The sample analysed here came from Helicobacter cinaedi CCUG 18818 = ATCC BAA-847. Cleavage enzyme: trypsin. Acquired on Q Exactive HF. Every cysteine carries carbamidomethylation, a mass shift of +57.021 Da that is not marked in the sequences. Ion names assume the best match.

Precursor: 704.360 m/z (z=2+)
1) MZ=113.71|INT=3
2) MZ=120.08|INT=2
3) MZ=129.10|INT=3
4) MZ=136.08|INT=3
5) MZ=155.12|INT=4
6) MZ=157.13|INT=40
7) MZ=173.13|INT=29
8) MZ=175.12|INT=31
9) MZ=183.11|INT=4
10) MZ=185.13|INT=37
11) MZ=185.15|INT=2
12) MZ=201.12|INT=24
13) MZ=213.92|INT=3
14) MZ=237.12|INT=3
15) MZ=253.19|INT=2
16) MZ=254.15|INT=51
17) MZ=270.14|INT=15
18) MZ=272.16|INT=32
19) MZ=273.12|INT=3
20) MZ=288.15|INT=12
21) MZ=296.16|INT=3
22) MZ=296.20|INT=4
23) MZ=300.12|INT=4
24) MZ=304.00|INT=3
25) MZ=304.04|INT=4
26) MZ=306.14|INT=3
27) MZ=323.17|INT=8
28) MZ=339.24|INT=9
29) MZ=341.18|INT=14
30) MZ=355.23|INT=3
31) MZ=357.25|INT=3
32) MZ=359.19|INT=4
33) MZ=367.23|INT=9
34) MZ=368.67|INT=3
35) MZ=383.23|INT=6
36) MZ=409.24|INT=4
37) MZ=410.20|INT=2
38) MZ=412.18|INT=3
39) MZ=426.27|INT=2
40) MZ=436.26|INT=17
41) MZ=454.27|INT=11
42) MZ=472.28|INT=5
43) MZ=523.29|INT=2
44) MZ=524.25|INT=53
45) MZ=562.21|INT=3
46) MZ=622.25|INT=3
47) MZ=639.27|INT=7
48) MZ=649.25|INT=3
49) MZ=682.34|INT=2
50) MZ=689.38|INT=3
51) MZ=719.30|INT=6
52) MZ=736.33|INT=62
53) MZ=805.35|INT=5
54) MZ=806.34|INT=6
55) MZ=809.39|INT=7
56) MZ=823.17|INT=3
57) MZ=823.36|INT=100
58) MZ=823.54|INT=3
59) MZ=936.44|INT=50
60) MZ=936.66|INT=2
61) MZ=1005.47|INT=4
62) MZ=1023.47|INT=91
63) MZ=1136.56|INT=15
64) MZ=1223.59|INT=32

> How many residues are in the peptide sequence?
It contains 13 residues.

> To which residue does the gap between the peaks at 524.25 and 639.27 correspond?
Observed 115.02, residue mass 115.03, matched to aspartate (D).

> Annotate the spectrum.
immonium F: 120.08
a2: 157.13
internal-LS-CO: 173.13
y1: 175.12
internal-LS-H2O: 183.11
b2: 185.13
internal-LS: 201.12
b3-H2O: 254.15
internal-SLS-H2O: 270.14
b3: 272.16
y2-NH3: 273.12
internal-SLS: 288.15
internal-SPD: 300.12
b4-H2O: 367.23
y6++: 368.67
y7++: 412.18
b5-H2O: 454.27
b5: 472.28
y4: 524.25
internal-PDSFD: 562.21
y5-NH3: 622.25
y5: 639.27
y6-NH3: 719.30
y6: 736.33
y7-H2O: 805.35
y7-NH3: 806.34
y7: 823.36
y8: 936.44
y9-H2O: 1005.47
y9: 1023.47
y10: 1136.56
y11: 1223.59

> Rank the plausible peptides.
{"ALSLSISPDSFDR": 0.99}

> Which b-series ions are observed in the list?
b2, b3 and b5.